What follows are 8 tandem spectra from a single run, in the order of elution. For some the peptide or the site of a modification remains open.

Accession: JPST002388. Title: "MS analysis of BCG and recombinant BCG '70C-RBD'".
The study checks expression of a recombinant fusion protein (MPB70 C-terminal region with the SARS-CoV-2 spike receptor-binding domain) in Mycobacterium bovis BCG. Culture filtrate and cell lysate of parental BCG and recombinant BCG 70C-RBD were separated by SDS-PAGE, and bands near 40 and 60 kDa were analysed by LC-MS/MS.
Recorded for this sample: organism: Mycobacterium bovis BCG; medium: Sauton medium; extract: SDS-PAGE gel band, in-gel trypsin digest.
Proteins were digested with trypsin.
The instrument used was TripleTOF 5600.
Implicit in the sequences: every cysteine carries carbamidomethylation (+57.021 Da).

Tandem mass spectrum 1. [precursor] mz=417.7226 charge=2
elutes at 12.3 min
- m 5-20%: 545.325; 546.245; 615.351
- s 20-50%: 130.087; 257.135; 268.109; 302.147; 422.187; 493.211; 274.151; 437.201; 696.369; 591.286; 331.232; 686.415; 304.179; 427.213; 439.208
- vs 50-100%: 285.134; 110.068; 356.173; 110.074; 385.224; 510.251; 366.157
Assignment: none found

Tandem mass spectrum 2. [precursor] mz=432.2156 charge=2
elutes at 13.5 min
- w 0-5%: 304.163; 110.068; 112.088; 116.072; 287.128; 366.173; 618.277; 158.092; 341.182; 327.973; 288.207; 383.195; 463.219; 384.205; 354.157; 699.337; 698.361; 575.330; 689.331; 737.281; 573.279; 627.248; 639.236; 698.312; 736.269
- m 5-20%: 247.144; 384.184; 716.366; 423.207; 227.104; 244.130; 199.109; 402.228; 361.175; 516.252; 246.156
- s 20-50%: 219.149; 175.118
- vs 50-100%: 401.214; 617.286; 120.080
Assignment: no confident match

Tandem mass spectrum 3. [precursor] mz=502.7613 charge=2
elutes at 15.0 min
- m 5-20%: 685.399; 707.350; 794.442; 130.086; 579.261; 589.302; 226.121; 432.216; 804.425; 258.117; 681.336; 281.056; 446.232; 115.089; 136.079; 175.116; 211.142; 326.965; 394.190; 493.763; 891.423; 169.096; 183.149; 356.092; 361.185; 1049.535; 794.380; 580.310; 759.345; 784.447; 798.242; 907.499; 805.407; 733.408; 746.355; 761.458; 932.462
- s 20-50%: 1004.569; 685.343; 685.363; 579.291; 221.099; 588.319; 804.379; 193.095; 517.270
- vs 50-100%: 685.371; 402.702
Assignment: LSPQFAGER
ID confidence: 98%
Mass error: -0.6 ppm
Intensity explained: 22%
Fragment ions: 175.12 [y1]; 361.19 [y3]; 432.22 [y4]; 579.29 [y5]; 707.35 [y6]; 402.70 [y7^2]; 891.42 [y8]; 394.19 [y7-NH3^2]; 493.76 [precursor-H2O^2]

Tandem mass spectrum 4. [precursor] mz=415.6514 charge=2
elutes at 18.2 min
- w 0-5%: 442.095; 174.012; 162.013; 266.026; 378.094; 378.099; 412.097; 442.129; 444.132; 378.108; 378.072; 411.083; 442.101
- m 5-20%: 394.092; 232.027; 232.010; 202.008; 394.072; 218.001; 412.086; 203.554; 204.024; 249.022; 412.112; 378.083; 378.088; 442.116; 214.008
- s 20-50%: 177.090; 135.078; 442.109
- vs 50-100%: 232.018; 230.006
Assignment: no reliable match

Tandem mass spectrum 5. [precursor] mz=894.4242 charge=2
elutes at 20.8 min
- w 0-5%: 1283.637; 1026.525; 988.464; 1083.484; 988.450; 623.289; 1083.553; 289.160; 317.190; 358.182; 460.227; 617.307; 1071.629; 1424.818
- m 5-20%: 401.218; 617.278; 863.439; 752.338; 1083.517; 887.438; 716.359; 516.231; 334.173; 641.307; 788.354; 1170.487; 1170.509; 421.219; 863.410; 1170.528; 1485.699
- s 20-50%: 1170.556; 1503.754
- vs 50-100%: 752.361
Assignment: no peptide assigned

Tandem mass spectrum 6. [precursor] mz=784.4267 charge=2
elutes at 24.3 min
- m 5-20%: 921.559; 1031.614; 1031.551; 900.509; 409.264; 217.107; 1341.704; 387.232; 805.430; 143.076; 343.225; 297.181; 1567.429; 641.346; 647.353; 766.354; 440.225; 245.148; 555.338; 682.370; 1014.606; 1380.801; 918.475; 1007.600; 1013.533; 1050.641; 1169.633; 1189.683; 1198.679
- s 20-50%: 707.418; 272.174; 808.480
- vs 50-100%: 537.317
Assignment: no reliable match

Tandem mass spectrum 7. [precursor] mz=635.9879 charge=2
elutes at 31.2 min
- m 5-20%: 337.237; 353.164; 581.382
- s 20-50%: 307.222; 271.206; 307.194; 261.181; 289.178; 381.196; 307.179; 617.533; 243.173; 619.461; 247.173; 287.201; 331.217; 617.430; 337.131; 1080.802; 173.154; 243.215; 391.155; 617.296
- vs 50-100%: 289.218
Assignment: unidentified

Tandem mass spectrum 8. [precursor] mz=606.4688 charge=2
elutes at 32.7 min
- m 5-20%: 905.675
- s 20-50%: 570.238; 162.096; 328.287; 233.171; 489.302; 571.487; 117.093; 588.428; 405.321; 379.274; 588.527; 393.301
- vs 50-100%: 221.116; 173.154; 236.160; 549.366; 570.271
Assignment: unidentified